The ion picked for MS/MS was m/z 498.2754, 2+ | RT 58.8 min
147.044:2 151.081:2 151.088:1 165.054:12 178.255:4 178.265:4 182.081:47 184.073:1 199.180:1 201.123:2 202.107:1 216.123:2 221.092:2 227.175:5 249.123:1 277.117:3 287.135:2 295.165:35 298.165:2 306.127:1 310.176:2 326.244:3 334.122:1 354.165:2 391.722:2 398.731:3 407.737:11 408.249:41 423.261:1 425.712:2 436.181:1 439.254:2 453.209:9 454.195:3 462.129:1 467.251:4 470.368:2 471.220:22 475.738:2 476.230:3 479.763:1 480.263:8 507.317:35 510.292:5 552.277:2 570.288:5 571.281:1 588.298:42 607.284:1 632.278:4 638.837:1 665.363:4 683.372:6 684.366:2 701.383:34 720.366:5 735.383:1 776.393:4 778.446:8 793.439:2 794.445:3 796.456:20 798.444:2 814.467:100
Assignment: TTTGQVLLY, probability 99%
Mods: none
Molecular formula: C45H74N10O15
Calculated mass: 994.5335 Da
Error: +2.7 ppm
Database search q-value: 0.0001
Residues whose order the peaks leave open: T3-Q5
Matched peaks: y1 = 182.081; internal-LL-CO = 199.180; internal-LL = 227.175; internal-TGQ = 287.135; y2 = 295.165; internal-VLL = 326.244; y3 = 408.249; b5-H2O = 471.220; y4 = 507.317; b6-H2O = 570.288; b6 = 588.298; b7-H2O = 683.372; b7 = 701.383; y7 = 793.439; b8-H2O = 796.456; b8 = 814.467

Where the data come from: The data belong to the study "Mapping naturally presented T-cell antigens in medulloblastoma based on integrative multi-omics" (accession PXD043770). Derived from Homo sapiens. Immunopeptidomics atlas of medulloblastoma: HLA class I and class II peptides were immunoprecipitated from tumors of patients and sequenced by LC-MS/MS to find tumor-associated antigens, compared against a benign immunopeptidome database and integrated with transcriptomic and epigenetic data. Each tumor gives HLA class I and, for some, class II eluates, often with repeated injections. Experimental condition: material: brain tumor tissue; clinical group: medulloblastoma; extract: HLA class I immunoprecipitation (W6/32). The workflow contained no protease digestion step. Precursors were fragmented using CID; instrument: Orbitrap Fusion Lumos.